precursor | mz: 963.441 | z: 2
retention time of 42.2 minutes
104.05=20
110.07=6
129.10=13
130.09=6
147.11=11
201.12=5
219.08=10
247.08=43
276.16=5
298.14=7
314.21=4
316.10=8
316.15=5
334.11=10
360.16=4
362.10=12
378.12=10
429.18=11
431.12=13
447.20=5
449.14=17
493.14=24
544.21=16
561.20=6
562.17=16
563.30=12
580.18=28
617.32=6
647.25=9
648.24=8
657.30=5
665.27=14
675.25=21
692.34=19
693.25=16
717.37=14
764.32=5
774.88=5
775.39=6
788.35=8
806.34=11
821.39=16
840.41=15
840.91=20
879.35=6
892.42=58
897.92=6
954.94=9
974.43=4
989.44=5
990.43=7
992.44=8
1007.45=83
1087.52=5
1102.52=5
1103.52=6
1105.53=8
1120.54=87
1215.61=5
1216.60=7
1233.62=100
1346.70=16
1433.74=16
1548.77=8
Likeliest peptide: MDMDSILLDAEERMEK (prob. 99%)
Theoretical neutral mass: 1924.8580 Da
Explained intensity: 83%
Bonds covered: 14 of 15
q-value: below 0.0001
Protein match: Ribosome-recycling factor (frr, Q72DQ9)
Fragment assignments:
ion	m/z
y1	147.11
y2	276.16
y4	563.30
y5	692.34
y6	821.39
y7	892.42
y8	1007.45
y9	1120.54
y10	1233.62
y10^2	617.32
y11	1346.70
y12	1433.74
y12^2	717.37
y13	1548.77
y13^2	774.88
y14^2	840.41
y15^2	897.92
b2	247.08
b3	378.12
b4	493.14
b5	580.18
b7	806.34
y1-H2O	129.10
y1-NH3	130.09
y8-H2O	989.44
y8-NH3	990.43
y9-H2O	1102.52
y9-NH3	1103.52
y10-H2O	1215.61
y10-NH3	1216.60
b5-H2O	562.17
b6-H2O	675.25
a2	219.08
int(SI)	201.12
int(DSI-H2O)	298.14
int(SIL)	314.21
int(MDS-H2O)	316.10
int(DSI)	316.15
int(MDS)	334.11
int(DMD)	362.10
int(MDSI)	447.20
int(DMDS)	449.14
imm. M	104.05
y13^2+i	775.39
y14^2+i	840.91

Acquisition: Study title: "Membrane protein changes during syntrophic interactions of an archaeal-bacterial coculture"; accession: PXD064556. Species listed for the study: Nitratidesulfovibrio vulgaris str. Hildenborough and Methanococcus maripaludis S2. The sample: material: whole cells; medium: CCMA medium, anaerobic, 37 °C; time: stationary phase. Proteins were digested with trypsin. Which instrument and fragmentation? Orbitrap Exploris 480 and HCD.